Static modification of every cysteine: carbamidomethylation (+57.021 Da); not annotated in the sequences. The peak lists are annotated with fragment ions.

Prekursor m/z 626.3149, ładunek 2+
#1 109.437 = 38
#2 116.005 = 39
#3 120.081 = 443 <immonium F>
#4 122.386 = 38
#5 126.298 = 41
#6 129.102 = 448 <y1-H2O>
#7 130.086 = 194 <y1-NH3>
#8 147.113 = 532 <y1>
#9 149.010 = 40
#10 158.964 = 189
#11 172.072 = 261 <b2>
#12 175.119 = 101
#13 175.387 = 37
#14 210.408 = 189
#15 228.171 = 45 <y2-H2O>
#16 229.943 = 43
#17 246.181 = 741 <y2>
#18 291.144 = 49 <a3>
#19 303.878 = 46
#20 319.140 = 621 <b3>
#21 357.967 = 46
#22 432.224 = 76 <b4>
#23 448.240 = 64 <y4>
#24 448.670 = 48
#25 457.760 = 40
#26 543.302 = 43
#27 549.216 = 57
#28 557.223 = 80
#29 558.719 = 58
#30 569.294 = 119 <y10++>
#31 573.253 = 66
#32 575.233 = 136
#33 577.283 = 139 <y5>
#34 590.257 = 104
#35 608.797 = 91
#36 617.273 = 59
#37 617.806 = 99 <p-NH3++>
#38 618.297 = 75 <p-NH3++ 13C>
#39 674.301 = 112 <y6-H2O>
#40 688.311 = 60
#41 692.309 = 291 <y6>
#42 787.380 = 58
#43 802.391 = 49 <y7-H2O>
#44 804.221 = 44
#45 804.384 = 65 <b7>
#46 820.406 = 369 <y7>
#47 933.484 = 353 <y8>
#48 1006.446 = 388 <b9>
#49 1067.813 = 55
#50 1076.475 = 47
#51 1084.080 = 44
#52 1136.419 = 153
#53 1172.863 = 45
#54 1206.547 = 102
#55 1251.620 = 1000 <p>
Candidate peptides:
1. NGFIKDESDVK: confident
Mods: none; Elemental formula: C54H86N14O20; Precursor error: +0.8 ppm; Bond coverage: 9 of 10; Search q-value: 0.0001; Source protein: Exosortase/archaeosortase family protein (NCAV_0569, A0A2K5AQ47); Protein positions: 547-557; Species: Candidatus Nitrosocaldus; Measured neutral mass: 1250.615 Da; Order not shown by the fragments: S8-D9

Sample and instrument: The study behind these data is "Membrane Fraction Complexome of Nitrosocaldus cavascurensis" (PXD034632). Taxonomy: Candidatus Nitrosocaldus cavascurensis. The study investigates the subunit composition of the archaeal ammonia monooxygenase (AMO) complex using blue-native PAGE complexome profiling of membrane protein complexes. This dataset covers the thermophilic ammonia-oxidizing archaeon Nitrosocaldus cavascurensis, grown as a bioreactor batch culture; selected gel bands from one membrane preparation were analysed by mass spectrometry. Digestion was done with trypsin. The measurements were made on Q Exactive HF. Where isotope peaks gave a fragment's charge, it was converted to its singly charged m/z.